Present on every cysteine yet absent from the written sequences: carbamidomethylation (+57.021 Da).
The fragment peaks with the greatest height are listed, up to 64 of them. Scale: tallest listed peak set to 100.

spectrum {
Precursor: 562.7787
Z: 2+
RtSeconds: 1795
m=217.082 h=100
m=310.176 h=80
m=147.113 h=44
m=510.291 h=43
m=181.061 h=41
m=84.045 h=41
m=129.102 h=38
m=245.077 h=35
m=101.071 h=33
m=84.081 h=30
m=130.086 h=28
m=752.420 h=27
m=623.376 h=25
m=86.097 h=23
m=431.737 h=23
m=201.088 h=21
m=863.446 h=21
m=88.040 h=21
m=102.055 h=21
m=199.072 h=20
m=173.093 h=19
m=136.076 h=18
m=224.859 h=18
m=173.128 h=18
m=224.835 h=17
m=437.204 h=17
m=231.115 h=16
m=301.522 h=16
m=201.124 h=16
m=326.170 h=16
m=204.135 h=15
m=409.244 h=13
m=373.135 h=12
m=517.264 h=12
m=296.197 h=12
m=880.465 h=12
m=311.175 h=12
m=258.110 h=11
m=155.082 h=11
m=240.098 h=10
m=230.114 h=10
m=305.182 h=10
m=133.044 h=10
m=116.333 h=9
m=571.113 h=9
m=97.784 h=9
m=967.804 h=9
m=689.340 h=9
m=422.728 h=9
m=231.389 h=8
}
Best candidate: DEQEITVYK
Confidence: confident
Modified residues: none | Chemical formula: C49H77N11O19 | Monoisotopic mass: 1123.5397 Da | Precursor mass error: +2.8 ppm | Neutral mass: 1123.543 Da
Explained peaks: 84.045 (imm. E-H2O), 84.081 (imm. K-NH3), 86.097 (imm. L/I), 88.040 (a1), 101.071 (imm. Q), 102.055 (imm. E), 129.102 (y1-H2O), 130.086 (y1-NH3), 136.076 (imm. Y), 147.113 (y1), 173.128 (int. TV-CO), 201.124 (int. TV), 217.082 (a2), 230.114 (int. EQ-CO), 240.098 (int. EQ-H2O), 245.077 (b2), 258.110 (int. EQ), 310.176 (y2), 373.135 (b3), 409.244 (y3), 431.737 (y7-H2O++), 510.291 (y4), 623.376 (y5), 752.420 (y6), 863.446 (y7-NH3)

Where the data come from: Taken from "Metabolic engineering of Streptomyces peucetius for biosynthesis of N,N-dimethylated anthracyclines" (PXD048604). This one is from Streptomyces peucetius subsp. caesius. Protease used: trypsin. Note that the data were acquired on Q Exactive HF with HCD fragmentation.